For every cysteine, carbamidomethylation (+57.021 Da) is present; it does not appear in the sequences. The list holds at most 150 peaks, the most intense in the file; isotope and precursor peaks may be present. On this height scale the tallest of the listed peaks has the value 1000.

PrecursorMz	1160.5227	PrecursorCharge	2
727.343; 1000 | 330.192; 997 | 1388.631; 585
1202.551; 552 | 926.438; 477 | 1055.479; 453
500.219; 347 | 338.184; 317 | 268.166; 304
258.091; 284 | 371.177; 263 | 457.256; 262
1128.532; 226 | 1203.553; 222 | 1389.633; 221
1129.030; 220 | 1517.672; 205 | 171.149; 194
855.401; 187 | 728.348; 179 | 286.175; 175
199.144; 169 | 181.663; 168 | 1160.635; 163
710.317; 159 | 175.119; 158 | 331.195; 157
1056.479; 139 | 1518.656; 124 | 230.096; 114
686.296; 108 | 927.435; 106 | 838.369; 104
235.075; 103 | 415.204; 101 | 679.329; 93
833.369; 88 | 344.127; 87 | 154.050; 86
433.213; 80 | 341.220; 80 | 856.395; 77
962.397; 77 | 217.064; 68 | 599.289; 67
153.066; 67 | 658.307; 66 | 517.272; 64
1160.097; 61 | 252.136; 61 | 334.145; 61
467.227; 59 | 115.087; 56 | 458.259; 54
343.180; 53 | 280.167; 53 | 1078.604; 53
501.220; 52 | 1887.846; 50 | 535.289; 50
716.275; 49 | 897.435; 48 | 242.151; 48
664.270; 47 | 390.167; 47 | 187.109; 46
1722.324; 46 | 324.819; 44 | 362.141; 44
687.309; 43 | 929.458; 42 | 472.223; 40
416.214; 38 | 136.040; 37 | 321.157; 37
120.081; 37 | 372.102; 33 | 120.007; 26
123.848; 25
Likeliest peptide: VVSM[+15.9949]PCLEWFEAQPYEYR
P(correct): 0.99
Modifications: oxidation on M4; Chemical formula: C106H150N24O31S2; Share of listed intensity explained: 69%; Cleavages seen: 13 of 17; Protein match: Transketolase (tkt, P9WG25); Taxon: Mycobacterium tuberculosis; Stretches of unproven order: P5-L7, P14-Y15
Peak annotations:
175.119: y1
338.184: y2
467.227: y3
727.343: y5
855.401: y6
926.438: y7
1055.479: y8
1202.551: y9
1388.631: y10
1517.672: y11
1887.846: y14
199.144: b2
286.175: b3
433.213: b4
321.157: y2-NH3
710.317: y5-NH3
838.369: y6-NH3
268.166: b3-H2O
415.204: b4-H2O
171.149: a2
1128.532: parent-CH4SO++
187.109: internal VS
217.064: internal SM[+15.9949]-H2O
230.096: internal PC-CO
235.075: internal SM[+15.9949]
258.091: internal PC
334.145: internal VSM[+15.9949]
371.177: internal PCL
390.167: internal PYE
500.219: internal PCLE
686.296: internal PCLEW
833.369: internal PCLEWF
120.081: immonium F
501.220: internal PCLE iso1
728.348: y5 iso1
927.435: y7 iso1
1056.479: y8 iso1
1129.030: parent-CH4SO++ iso1
1203.553: y9 iso1
1389.633: y10 iso1

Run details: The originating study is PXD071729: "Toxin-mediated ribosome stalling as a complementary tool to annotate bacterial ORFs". Organism(s): Mycobacterium tuberculosis H37Rv. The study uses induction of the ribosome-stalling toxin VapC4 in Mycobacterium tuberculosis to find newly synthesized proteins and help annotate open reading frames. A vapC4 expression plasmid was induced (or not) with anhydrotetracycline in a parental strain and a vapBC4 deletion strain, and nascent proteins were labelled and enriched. Proteolytic enzyme: trypsin. Instrument for these spectra: Orbitrap Eclipse.